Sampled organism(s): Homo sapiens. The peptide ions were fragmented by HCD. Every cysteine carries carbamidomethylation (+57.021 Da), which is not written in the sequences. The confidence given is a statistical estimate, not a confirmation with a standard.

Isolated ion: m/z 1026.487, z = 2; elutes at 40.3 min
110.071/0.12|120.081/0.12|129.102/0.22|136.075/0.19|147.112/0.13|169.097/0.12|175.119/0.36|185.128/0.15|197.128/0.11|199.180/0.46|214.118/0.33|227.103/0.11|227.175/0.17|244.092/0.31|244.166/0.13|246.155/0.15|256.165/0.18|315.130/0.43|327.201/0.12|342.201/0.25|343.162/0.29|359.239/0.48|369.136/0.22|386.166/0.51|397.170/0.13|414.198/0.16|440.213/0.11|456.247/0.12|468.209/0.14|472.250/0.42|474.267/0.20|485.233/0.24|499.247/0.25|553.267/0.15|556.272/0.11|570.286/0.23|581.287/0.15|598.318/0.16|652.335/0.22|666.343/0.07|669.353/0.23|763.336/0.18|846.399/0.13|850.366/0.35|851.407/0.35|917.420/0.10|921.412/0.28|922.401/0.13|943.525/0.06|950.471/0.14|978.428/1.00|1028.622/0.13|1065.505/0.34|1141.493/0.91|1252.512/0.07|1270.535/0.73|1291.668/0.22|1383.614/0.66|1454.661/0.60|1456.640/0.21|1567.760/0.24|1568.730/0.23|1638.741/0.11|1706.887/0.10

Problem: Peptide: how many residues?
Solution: The peptide is 19 residues long.

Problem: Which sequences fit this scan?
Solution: VNEAALALEYGASCEDIAR
Certainty: almost certain, 98%
Lower-ranked matches: nothing close

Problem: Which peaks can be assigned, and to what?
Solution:
immonium Y	136.075
y1	175.119
int. AL	185.128
b2	214.118
int. NE	244.092
y2	246.155
int. AAL	256.165
int. NEA	315.130
int. AALA	327.201
b3	343.162
y3	359.239
int. NEAA	386.166
b4-NH3	397.170
b4	414.198
b5-NH3	468.209
y4	474.267
b5	485.233
b6-NH3	581.287
b6	598.318
b7-NH3	652.335
b7	669.353
y6	763.336
y16-H2O^2	846.399
y7	850.366
y8	921.412
y9	978.428
y10	1141.493
y11-H2O	1252.512
y11	1270.535
y12	1383.614
y13	1454.661